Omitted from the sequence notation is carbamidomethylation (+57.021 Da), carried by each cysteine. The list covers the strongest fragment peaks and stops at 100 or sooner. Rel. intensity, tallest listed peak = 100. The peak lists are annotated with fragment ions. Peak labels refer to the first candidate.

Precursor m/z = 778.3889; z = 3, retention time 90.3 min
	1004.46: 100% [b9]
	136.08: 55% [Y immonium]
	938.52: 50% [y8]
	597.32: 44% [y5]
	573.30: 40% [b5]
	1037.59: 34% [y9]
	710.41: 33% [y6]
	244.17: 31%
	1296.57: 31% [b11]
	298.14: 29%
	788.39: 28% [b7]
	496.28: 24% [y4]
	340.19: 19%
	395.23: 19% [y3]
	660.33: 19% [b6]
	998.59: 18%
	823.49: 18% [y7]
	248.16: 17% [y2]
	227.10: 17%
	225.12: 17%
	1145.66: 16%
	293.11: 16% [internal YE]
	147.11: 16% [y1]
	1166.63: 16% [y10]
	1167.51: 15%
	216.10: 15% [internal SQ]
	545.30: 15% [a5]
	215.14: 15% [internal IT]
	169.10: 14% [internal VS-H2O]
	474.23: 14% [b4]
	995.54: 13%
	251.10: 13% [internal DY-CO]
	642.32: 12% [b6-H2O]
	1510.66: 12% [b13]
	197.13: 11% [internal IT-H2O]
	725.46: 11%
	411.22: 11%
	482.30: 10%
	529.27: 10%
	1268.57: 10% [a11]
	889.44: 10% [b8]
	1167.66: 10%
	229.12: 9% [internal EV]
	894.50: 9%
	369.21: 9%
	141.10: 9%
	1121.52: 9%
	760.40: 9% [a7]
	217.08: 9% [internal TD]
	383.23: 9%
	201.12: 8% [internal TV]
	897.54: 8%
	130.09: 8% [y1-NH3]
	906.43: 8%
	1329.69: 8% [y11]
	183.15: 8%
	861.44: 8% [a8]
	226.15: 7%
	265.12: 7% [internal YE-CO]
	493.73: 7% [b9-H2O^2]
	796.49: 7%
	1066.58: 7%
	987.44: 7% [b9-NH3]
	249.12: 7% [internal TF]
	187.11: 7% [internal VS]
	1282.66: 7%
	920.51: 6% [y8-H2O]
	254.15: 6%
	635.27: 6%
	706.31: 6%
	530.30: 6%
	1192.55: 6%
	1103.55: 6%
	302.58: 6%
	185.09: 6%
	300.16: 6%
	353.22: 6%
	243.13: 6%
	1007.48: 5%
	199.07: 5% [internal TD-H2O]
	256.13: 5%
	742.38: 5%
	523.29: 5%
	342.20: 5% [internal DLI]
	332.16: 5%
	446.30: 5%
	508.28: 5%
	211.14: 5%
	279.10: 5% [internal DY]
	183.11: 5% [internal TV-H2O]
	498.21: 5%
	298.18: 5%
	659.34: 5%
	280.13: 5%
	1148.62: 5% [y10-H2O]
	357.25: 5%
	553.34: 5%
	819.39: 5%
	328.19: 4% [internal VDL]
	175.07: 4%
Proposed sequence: SRETVSQTDYEVDLITTFTK - 0.99
Share of listed intensity explained: 64%
Cleavages seen: 16 of 19
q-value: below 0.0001
From protein: Thylakoid lumenal 29 kDa protein, chloroplastic (KK1_005204, A0A151U028)
Location: 301-320
Organism: Cajanus cajan

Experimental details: Sample organism: Cajanus cajan. The sample: material: leaf. Digestion was done with trypsin. The instrument used was Q Exactive HF.